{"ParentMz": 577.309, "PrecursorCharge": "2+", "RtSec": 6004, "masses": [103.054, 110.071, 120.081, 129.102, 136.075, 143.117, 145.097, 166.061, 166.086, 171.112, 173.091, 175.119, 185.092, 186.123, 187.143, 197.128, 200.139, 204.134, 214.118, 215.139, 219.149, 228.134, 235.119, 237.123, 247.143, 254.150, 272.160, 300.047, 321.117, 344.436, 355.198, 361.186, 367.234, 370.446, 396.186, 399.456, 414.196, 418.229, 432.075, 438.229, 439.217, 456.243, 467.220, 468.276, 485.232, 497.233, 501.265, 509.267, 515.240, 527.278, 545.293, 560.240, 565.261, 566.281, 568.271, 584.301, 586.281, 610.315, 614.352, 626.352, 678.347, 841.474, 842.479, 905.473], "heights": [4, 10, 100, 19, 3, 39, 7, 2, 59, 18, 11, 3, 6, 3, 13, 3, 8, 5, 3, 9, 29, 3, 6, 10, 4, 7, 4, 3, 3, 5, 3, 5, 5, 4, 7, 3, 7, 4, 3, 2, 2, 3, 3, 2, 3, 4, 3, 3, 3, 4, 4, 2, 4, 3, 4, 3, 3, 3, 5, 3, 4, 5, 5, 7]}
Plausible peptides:
1. GITITSAATTAF	moderate, 70%
Peak identities: 120.081 -> imm F, 143.117 -> a2+, 145.097 -> internal AT-CO, 166.086 -> y1+, 171.112 -> b2+, 173.091 -> internal AT, 187.143 -> internal IT-CO, 197.128 -> internal IT-H2O, 215.139 -> internal IT, 237.123 -> y2+, 254.150 -> b3-H2O+, 272.160 -> b3+, 367.234 -> b4-H2O+, 439.217 -> y4+, 468.276 -> b5-H2O+, 626.352 -> b7-H2O+

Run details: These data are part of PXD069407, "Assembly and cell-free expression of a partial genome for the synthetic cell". Enzyme: trypsin. MS used: Q Exactive.